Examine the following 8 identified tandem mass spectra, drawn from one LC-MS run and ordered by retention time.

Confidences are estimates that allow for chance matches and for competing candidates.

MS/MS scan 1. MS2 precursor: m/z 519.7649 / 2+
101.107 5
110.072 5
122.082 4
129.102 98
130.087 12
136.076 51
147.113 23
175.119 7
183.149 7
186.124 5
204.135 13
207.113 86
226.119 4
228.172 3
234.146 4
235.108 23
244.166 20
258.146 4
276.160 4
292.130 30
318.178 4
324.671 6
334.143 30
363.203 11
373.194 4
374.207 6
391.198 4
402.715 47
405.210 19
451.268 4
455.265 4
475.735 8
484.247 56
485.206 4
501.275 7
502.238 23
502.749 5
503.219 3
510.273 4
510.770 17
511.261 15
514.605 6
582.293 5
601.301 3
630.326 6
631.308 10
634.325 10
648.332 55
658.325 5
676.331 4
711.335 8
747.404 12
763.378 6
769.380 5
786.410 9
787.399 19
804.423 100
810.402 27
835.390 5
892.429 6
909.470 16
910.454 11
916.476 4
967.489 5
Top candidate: AYGVKDSNGK 0.99
Matched intensity: 72%
Annotation:
101.107 5 imm K
110.072 5 unassigned
122.082 4 unassigned
129.102 98 y(1)-H2O+
130.087 12 y(1)-NH3+
136.076 51 imm Y
147.113 23 y(1)+
175.119 7 unassigned
183.149 7 unassigned
186.124 5 y(2)-H2O+
204.135 13 y(2)+
207.113 86 a(2)+
226.119 4 unassigned
228.172 3 int VK
234.146 4 unassigned
235.108 23 b(2)+
244.166 20 unassigned
258.146 4 unassigned
276.160 4 unassigned
292.130 30 b(3)+
318.178 4 y(3)+
324.671 6 y(6)++
334.143 30 unassigned
363.203 11 a(4)+
373.194 4 unassigned
374.207 6 y(7)++
391.198 4 b(4)+
402.715 47 y(8)++
405.210 19 y(4)+
451.268 4 unassigned
455.265 4 unassigned
475.735 8 y(9)-NH3++
484.247 56 y(9)++
485.206 4 unassigned
501.275 7 unassigned
502.238 23 unassigned
502.749 5 unassigned
503.219 3 unassigned
510.273 4 unassigned
510.770 17 unassigned
511.261 15 unassigned
514.605 6 unassigned
582.293 5 unassigned
601.301 3 unassigned
630.326 6 y(6)-H2O+
631.308 10 y(6)-NH3+
634.325 10 b(6)+
648.332 55 y(6)+
658.325 5 unassigned
676.331 4 unassigned
711.335 8 unassigned
747.404 12 y(7)+
763.378 6 unassigned
769.380 5 unassigned
786.410 9 y(8)-H2O+
787.399 19 y(8)-NH3+
804.423 100 y(8)+
810.402 27 unassigned
835.390 5 b(8)+
892.429 6 unassigned
909.470 16 unassigned
910.454 11 unassigned
916.476 4 unassigned
967.489 5 y(9)+

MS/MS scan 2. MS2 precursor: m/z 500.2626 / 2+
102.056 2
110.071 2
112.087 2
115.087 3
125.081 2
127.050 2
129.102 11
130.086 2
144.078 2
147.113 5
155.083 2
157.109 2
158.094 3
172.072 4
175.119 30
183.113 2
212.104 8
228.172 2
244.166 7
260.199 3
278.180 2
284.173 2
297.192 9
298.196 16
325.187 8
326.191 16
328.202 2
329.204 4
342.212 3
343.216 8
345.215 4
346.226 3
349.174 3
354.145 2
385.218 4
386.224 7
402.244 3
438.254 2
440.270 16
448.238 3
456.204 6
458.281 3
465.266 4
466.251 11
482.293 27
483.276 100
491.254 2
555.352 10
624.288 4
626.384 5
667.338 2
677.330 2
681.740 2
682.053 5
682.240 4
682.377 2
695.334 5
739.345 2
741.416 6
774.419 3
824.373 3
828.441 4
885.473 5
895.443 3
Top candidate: NGSDAPITPK 0.90
Matched intensity: 16%
Annotation:
102.056 2 unassigned
110.071 2 unassigned
112.087 2 unassigned
115.087 3 unassigned
125.081 2 unassigned
127.050 2 unassigned
129.102 11 y(1)-H2O+
130.086 2 y(1)-NH3+
144.078 2 a(2)+
147.113 5 y(1)+
155.083 2 unassigned
157.109 2 unassigned
158.094 3 unassigned
172.072 4 b(2)+
175.119 30 unassigned
183.113 2 unassigned
212.104 8 unassigned
228.172 2 unassigned
244.166 7 y(2)+
260.199 3 unassigned
278.180 2 y(5)++
284.173 2 unassigned
297.192 9 unassigned
298.196 16 unassigned
325.187 8 unassigned
326.191 16 unassigned
328.202 2 unassigned
329.204 4 unassigned
342.212 3 unassigned
343.216 8 unassigned
345.215 4 y(3)+
346.226 3 unassigned
349.174 3 unassigned
354.145 2 unassigned
385.218 4 unassigned
386.224 7 unassigned
402.244 3 unassigned
438.254 2 unassigned
440.270 16 unassigned
448.238 3 unassigned
456.204 6 unassigned
458.281 3 unassigned
465.266 4 unassigned
466.251 11 unassigned
482.293 27 unassigned
483.276 100 unassigned
491.254 2 p-H2O++
555.352 10 y(5)+
624.288 4 unassigned
626.384 5 y(6)+
667.338 2 unassigned
677.330 2 unassigned
681.740 2 unassigned
682.053 5 unassigned
682.240 4 unassigned
682.377 2 unassigned
695.334 5 unassigned
739.345 2 unassigned
741.416 6 y(7)+
774.419 3 unassigned
824.373 3 unassigned
828.441 4 y(8)+
885.473 5 y(9)+
895.443 3 unassigned

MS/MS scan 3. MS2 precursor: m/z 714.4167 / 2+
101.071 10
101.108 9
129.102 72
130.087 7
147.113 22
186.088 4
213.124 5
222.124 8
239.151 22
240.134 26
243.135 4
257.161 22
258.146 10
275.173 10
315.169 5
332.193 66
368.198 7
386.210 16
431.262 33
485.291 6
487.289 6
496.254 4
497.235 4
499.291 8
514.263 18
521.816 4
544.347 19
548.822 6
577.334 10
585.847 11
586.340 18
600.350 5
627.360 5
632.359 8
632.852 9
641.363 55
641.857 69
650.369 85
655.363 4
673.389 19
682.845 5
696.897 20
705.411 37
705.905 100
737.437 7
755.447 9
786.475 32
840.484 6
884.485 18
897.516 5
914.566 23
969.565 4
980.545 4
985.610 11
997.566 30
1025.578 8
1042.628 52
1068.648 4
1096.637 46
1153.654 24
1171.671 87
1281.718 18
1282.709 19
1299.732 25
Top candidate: KQEGAKLEIVGQK 0.99
Matched intensity: 91%
Annotation:
101.071 10 imm Q
101.108 9 a(1)+
129.102 72 y(1)-H2O+
130.087 7 y(1)-NH3+
147.113 22 y(1)+
186.088 4 int GQ
213.124 5 unassigned
222.124 8 unassigned
239.151 22 b(2)-H2O+
240.134 26 b(2)-NH3+
243.135 4 int LE
257.161 22 b(2)+
258.146 10 y(2)-NH3+
275.173 10 y(2)+
315.169 5 y(3)-NH3+
332.193 66 y(3)+
368.198 7 b(3)-H2O+
386.210 16 unassigned
431.262 33 y(4)+
485.291 6 unassigned
487.289 6 unassigned
496.254 4 b(5)-H2O+
497.235 4 b(5)-NH3+
499.291 8 b(9)++
514.263 18 b(5)+
521.816 4 y(10)++
544.347 19 y(5)+
548.822 6 b(10)++
577.334 10 b(11)++
585.847 11 unassigned
586.340 18 y(11)++
600.350 5 unassigned
627.360 5 unassigned
632.359 8 b(12)-H2O++
632.852 9 b(12)-NH3++
641.363 55 b(12)++
641.857 69 y(12)-NH3++
650.369 85 y(12)++
655.363 4 unassigned
673.389 19 y(6)+
682.845 5 unassigned
696.897 20 unassigned
705.411 37 p-H2O++
705.905 100 p-NH3++
737.437 7 b(7)-H2O+
755.447 9 b(7)+
786.475 32 y(7)+
840.484 6 unassigned
884.485 18 b(8)+
897.516 5 unassigned
914.566 23 y(8)+
969.565 4 unassigned
980.545 4 b(9)-NH3+
985.610 11 y(9)+
997.566 30 b(9)+
1025.578 8 unassigned
1042.628 52 y(10)+
1068.648 4 a(10)+
1096.637 46 b(10)+
1153.654 24 b(11)+
1171.671 87 y(11)+
1281.718 18 b(12)+
1282.709 19 y(12)-NH3+
1299.732 25 y(12)+

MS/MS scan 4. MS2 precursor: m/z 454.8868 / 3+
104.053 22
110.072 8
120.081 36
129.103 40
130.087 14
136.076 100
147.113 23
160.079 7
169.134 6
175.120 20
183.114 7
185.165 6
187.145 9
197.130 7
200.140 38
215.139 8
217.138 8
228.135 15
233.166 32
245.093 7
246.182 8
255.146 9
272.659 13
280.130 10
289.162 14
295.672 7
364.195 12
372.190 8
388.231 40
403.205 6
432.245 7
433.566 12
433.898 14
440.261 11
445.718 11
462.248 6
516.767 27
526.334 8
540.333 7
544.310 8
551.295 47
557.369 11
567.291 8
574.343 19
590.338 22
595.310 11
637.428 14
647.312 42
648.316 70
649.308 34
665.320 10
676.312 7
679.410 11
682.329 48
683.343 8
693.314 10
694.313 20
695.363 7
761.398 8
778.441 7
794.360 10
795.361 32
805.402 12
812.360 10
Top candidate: KNEYGGYYVNR 0.99
Matched intensity: 21%
Annotation:
104.053 22 unassigned
110.072 8 unassigned
120.081 36 unassigned
129.103 40 unassigned
130.087 14 unassigned
136.076 100 imm Y
147.113 23 unassigned
160.079 7 unassigned
169.134 6 unassigned
175.120 20 y(1)+
183.114 7 unassigned
185.165 6 unassigned
187.145 9 unassigned
197.130 7 unassigned
200.140 38 unassigned
215.139 8 unassigned
217.138 8 unassigned
228.135 15 unassigned
233.166 32 unassigned
245.093 7 unassigned
246.182 8 unassigned
255.146 9 unassigned
272.659 13 unassigned
280.130 10 unassigned
289.162 14 y(2)+
295.672 7 unassigned
364.195 12 unassigned
372.190 8 b(3)+
388.231 40 y(3)+
403.205 6 unassigned
432.245 7 unassigned
433.566 12 unassigned
433.898 14 unassigned
440.261 11 unassigned
445.718 11 unassigned
462.248 6 unassigned
516.767 27 unassigned
526.334 8 unassigned
540.333 7 unassigned
544.310 8 unassigned
551.295 47 y(4)+
557.369 11 unassigned
567.291 8 unassigned
574.343 19 unassigned
590.338 22 unassigned
595.310 11 unassigned
637.428 14 unassigned
647.312 42 unassigned
648.316 70 unassigned
649.308 34 unassigned
665.320 10 unassigned
676.312 7 unassigned
679.410 11 unassigned
682.329 48 unassigned
683.343 8 unassigned
693.314 10 unassigned
694.313 20 unassigned
695.363 7 unassigned
761.398 8 unassigned
778.441 7 unassigned
794.360 10 unassigned
795.361 32 unassigned
805.402 12 unassigned
812.360 10 b(7)+

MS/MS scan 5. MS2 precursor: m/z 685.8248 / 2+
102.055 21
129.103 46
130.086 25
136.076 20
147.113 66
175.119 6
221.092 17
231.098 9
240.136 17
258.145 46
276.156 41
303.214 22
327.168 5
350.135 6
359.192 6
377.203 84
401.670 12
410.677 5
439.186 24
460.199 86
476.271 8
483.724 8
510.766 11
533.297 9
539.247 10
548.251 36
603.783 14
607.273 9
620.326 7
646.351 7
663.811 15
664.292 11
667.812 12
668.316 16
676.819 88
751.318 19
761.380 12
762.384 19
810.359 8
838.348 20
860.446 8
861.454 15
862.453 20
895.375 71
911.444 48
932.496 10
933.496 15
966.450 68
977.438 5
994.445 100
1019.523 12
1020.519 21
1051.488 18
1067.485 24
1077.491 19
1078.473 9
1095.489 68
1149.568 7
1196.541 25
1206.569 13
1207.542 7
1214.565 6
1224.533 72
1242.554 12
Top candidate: RGMDFGSSGVTEK 0.99
Matched intensity: 74%
Annotation:
102.055 21 imm E
129.103 46 y(1)-H2O+
130.086 25 y(1)-NH3+
136.076 20 unassigned
147.113 66 y(1)+
175.119 6 unassigned
221.092 17 unassigned
231.098 9 int TE
240.136 17 unassigned
258.145 46 y(2)-H2O+
276.156 41 y(2)+
303.214 22 unassigned
327.168 5 unassigned
350.135 6 unassigned
359.192 6 y(3)-H2O+
377.203 84 y(3)+
401.670 12 unassigned
410.677 5 b(8)-H2O++
439.186 24 b(9)-H2O++
460.199 86 b(4)+
476.271 8 y(4)+
483.724 8 unassigned
510.766 11 unassigned
533.297 9 y(5)+
539.247 10 b(11)-H2O++
548.251 36 b(11)++
603.783 14 unassigned
607.273 9 b(5)+
620.326 7 y(6)+
646.351 7 unassigned
663.811 15 unassigned
664.292 11 b(6)+
667.812 12 unassigned
668.316 16 unassigned
676.819 88 p-H2O++
751.318 19 b(7)+
761.380 12 unassigned
762.384 19 unassigned
810.359 8 a(8)+
838.348 20 b(8)+
860.446 8 unassigned
861.454 15 unassigned
862.453 20 unassigned
895.375 71 b(9)+
911.444 48 y(9)+
932.496 10 unassigned
933.496 15 unassigned
966.450 68 a(10)+
977.438 5 unassigned
994.445 100 b(10)+
1019.523 12 unassigned
1020.519 21 unassigned
1051.488 18 unassigned
1067.485 24 unassigned
1077.491 19 b(11)-H2O+
1078.473 9 b(11)-NH3+
1095.489 68 b(11)+
1149.568 7 unassigned
1196.541 25 y(12)-H2O+
1206.569 13 unassigned
1207.542 7 unassigned
1214.565 6 unassigned
1224.533 72 b(12)+
1242.554 12 unassigned
Likely also present: YGESAVDDIDKR (2+, m/z 684.33): y(1)+ 175.119, b(2)+ 221.092, y(2)+ 303.214, b(3)+ 350.135, y(5)+ 646.351, y(6)+ 761.380, y(7)+ 860.446

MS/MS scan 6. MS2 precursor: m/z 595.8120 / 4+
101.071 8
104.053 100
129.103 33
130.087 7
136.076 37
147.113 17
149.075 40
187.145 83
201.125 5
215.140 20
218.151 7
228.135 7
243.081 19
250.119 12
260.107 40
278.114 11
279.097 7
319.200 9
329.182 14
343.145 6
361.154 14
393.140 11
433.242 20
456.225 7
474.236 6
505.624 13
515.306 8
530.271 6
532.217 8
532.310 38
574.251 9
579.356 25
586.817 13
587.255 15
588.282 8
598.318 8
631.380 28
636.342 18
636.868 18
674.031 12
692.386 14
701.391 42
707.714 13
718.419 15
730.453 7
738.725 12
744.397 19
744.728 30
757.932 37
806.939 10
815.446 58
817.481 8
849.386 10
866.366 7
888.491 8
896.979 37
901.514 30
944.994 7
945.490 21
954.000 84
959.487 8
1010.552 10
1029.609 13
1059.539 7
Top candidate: MQTINYDIEDKKGNVVVNTAK 0.99
Matched intensity: 84%
Annotation:
101.071 8 imm Q
104.053 100 imm M
129.103 33 y(1)-H2O+
130.087 7 y(1)-NH3+
136.076 37 imm Y
147.113 17 y(1)+
149.075 40 unassigned
187.145 83 int TI-CO
201.125 5 y(2)-NH3+
215.140 20 int TI
218.151 7 y(2)+
228.135 7 int IN
243.081 19 b(2)-NH3+
250.119 12 int NY-CO
260.107 40 b(2)+
278.114 11 int NY
279.097 7 int YD
319.200 9 y(3)+
329.182 14 int TIN
343.145 6 b(3)-H2O+
361.154 14 b(3)+
393.140 11 int NYD
433.242 20 y(4)+
456.225 7 b(4)-H2O+
474.236 6 b(4)+
505.624 13 y(14)+++
515.306 8 y(10)++
530.271 6 unassigned
532.217 8 unassigned
532.310 38 y(5)+
574.251 9 unassigned
579.356 25 y(11)++
586.817 13 unassigned
587.255 15 unassigned
588.282 8 b(5)+
598.318 8 y(16)+++
631.380 28 y(6)+
636.342 18 y(17)+++
636.868 18 y(12)++
674.031 12 y(18)+++
692.386 14 y(13)-H2O++
701.391 42 y(13)++
707.714 13 y(19)+++
718.419 15 unassigned
730.453 7 y(7)+
738.725 12 unassigned
744.397 19 unassigned
744.728 30 unassigned
757.932 37 y(14)++
806.939 10 y(15)-NH3++
815.446 58 y(15)++
817.481 8 unassigned
849.386 10 unassigned
866.366 7 b(7)+
888.491 8 unassigned
896.979 37 y(16)++
901.514 30 y(9)+
944.994 7 y(17)-H2O++
945.490 21 y(17)-NH3++
954.000 84 y(17)++
959.487 8 unassigned
1010.552 10 y(18)++
1029.609 13 y(10)+
1059.539 7 unassigned

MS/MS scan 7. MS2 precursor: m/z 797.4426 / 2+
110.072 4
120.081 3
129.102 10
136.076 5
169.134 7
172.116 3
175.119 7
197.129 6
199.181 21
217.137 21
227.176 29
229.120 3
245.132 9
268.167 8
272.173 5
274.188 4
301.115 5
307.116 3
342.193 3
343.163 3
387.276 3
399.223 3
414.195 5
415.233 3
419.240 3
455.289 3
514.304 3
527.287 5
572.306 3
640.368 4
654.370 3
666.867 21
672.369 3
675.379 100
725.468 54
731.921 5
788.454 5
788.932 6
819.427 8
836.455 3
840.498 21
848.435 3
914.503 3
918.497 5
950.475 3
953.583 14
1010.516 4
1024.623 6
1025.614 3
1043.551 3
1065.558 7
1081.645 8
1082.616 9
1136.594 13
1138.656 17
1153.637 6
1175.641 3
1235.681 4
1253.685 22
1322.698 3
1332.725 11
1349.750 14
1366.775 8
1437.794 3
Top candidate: MIPVAFVFNRFPR 0.99
Matched intensity: 48%
Annotation:
110.072 4 unassigned
120.081 3 imm F
129.102 10 unassigned
136.076 5 unassigned
169.134 7 int PV-CO
172.116 3 unassigned
175.119 7 y(1)+
197.129 6 int PV
199.181 21 unassigned
217.137 21 a(2)+
227.176 29 unassigned
229.120 3 unassigned
245.132 9 b(2)+
268.167 8 int PVA
272.173 5 y(2)+
274.188 4 unassigned
301.115 5 unassigned
307.116 3 unassigned
342.193 3 unassigned
343.163 3 unassigned
387.276 3 unassigned
399.223 3 unassigned
414.195 5 unassigned
415.233 3 int PVAF
419.240 3 y(3)+
455.289 3 unassigned
514.304 3 int PVAFV
527.287 5 unassigned
572.306 3 unassigned
640.368 4 unassigned
654.370 3 unassigned
666.867 21 y(11)-NH3++
672.369 3 unassigned
675.379 100 y(11)++
725.468 54 unassigned
731.921 5 y(12)++
788.454 5 unassigned
788.932 6 p-NH3++
819.427 8 y(6)-NH3+
836.455 3 y(6)+
840.498 21 unassigned
848.435 3 unassigned
914.503 3 unassigned
918.497 5 y(7)-NH3+
950.475 3 unassigned
953.583 14 unassigned
1010.516 4 unassigned
1024.623 6 unassigned
1025.614 3 unassigned
1043.551 3 unassigned
1065.558 7 y(8)-NH3+
1081.645 8 unassigned
1082.616 9 unassigned
1136.594 13 y(9)-NH3+
1138.656 17 unassigned
1153.637 6 y(9)+
1175.641 3 b(10)+
1235.681 4 y(10)-NH3+
1253.685 22 unassigned
1322.698 3 b(11)+
1332.725 11 y(11)-NH3+
1349.750 14 y(11)+
1366.775 8 unassigned
1437.794 3 unassigned
Likely also present: LLLDGGAIDPQLIVR (2+, m/z 796.97): b(2)+ 227.176, y(2)+ 274.188, b(4)+ 455.289, b(7)+ 640.368, y(6)+ 725.468, y(7)+ 840.498, y(8)+ 953.583, y(9)+ 1024.623, y(10)+ 1081.645, y(11)+ 1138.656, y(12)+ 1253.685, y(13)+ 1366.775

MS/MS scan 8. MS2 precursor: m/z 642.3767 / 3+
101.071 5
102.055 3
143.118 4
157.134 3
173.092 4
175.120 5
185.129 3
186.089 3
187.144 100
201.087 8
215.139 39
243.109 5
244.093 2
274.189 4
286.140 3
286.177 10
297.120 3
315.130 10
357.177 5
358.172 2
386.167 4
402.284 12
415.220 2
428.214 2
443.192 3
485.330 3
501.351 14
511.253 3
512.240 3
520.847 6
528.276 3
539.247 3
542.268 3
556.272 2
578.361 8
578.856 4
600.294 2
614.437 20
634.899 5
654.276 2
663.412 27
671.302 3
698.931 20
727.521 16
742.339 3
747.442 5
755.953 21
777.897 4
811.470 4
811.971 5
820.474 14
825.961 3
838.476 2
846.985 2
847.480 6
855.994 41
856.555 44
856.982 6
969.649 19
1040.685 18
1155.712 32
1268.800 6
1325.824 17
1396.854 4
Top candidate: TLAENAGLDAIEILVKVR 0.99
Matched intensity: 85%
Annotation:
101.071 5 unassigned
102.055 3 imm E
143.118 4 unassigned
157.134 3 int LA-CO
173.092 4 int AE-CO
175.120 5 y(1)+
185.129 3 int LA
186.089 3 int NA
187.144 100 a(2)+
201.087 8 int AE
215.139 39 b(2)+
243.109 5 int NAG
244.093 2 int EN
274.189 4 y(2)+
286.140 3 int GLD
286.177 10 b(3)+
297.120 3 int AEN-H2O
315.130 10 int AEN
357.177 5 int AGLD
358.172 2 unassigned
386.167 4 int AENA
402.284 12 y(3)+
415.220 2 b(4)+
428.214 2 int LAEN
443.192 3 unassigned
485.330 3 y(8)++
501.351 14 y(4)+
511.253 3 b(5)-H2O+
512.240 3 b(5)-NH3+
520.847 6 y(9)++
528.276 3 unassigned
539.247 3 unassigned
542.268 3 unassigned
556.272 2 unassigned
578.361 8 y(10)++
578.856 4 unassigned
600.294 2 unassigned
614.437 20 y(5)+
634.899 5 y(11)++
654.276 2 unassigned
663.412 27 y(12)++
671.302 3 unassigned
698.931 20 y(13)++
727.521 16 y(6)+
742.339 3 unassigned
747.442 5 y(14)-NH3++
755.953 21 y(14)++
777.897 4 unassigned
811.470 4 y(15)-H2O++
811.971 5 y(15)-H2O++ isotope
820.474 14 y(15)++
825.961 3 unassigned
838.476 2 unassigned
846.985 2 y(16)-H2O++
847.480 6 y(16)-NH3++
855.994 41 y(16)++
856.555 44 unassigned
856.982 6 unassigned
969.649 19 y(8)+
1040.685 18 y(9)+
1155.712 32 y(10)+
1268.800 6 y(11)+
1325.824 17 y(12)+
1396.854 4 y(13)+

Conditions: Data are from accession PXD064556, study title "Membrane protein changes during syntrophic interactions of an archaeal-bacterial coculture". The study covers Nitratidesulfovibrio vulgaris str. Hildenborough and Methanococcus maripaludis S2. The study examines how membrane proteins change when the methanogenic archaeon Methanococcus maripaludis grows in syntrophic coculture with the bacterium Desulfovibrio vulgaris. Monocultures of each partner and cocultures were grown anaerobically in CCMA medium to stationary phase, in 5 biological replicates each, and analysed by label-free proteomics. Conditions of this sample: treatment: monoculture; material: whole cells; medium: CCMA medium, anaerobic, 37 °C; time: stationary phase. For digestion, trypsin was used. The mass spectrometer used was Orbitrap Exploris 480, with HCD as the fragmentation method.